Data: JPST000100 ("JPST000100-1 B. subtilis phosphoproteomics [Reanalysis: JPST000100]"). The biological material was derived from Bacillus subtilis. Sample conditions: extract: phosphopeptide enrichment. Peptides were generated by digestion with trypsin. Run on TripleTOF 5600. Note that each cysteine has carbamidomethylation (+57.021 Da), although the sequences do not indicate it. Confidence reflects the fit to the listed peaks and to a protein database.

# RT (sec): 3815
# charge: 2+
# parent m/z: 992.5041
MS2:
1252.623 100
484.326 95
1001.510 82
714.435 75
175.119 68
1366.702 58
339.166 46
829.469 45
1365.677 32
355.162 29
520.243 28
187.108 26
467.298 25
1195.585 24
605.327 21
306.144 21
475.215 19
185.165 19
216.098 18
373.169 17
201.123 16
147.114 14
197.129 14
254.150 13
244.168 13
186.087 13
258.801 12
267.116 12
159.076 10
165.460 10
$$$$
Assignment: DVTGFVLGGHGDDMVPLVR
Confidence: high
Molecular formula: C87H138N24O27S
Calculated monoisotopic mass: 1982.9884 Da
Explained intensity: 73%
Bonds covered: 10 of 18
Protein: Malate dehydrogenase (mdh, P49814)
Position in protein: 171-189
Organism: Bacillus subtilis
Neutral mass: 1982.994 Da
Assignments: 159.076: int. TG | 175.119: y1 | 187.108: a2 | 197.129: int. VP | 201.123: int. VT | 306.144: int. TGF | 355.162: b4-H2O | 373.169: b4 | 467.298: y4-NH3 | 484.326: y4 | 520.243: b5 | 714.435: y6 | 829.469: y7 | 1001.510: y9 | 1195.585: y11 | 1252.623: y12 | 1365.677: y13